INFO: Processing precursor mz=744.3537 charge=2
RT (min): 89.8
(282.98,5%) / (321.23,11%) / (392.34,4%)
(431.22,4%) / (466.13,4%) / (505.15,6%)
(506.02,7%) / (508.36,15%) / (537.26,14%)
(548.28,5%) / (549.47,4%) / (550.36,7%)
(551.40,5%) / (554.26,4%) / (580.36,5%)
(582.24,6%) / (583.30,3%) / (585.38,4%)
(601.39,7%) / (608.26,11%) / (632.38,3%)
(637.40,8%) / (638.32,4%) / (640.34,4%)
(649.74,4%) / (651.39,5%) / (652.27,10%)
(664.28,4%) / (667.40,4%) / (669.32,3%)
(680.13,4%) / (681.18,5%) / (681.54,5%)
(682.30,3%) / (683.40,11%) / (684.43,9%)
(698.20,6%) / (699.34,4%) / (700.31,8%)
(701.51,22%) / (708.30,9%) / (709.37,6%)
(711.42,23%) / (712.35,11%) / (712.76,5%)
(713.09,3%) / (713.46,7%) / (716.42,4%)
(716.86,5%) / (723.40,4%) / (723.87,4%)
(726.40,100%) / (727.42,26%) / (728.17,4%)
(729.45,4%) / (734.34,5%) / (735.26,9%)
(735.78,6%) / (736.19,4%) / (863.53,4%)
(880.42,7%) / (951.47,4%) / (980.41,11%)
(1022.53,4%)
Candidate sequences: {"(+42.01)-M(+15.99)EFAAENEGK(+304.21)": "high, 99%"}
Mass error: -0.4 ppm
Cleavages seen: 5 of 9
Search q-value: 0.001
Source protein: Box C/D snoRNA protein 1 (ZNHIT6, Q9NWK9)
Stretches of unproven order: M1-F3, E6-N7, G9-K10
Explained peaks: 466.13: b3 | 508.36: y2 | 537.26: b4 | 608.26: b5 | 637.40: y3 | 638.32: y3 iso1 | 735.26: prec-H2O^2 | 863.53: y5-NH3 | 880.42: y5 | 951.47: y6 | 980.41: b8 | 1022.53: y7

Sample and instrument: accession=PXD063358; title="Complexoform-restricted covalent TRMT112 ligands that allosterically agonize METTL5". The sample originates from Homo sapiens. The protein sample was treated with trypsin for digestion. Fragmentation: CID. Fragment masses are of low resolution, good to about 0.5 m/z.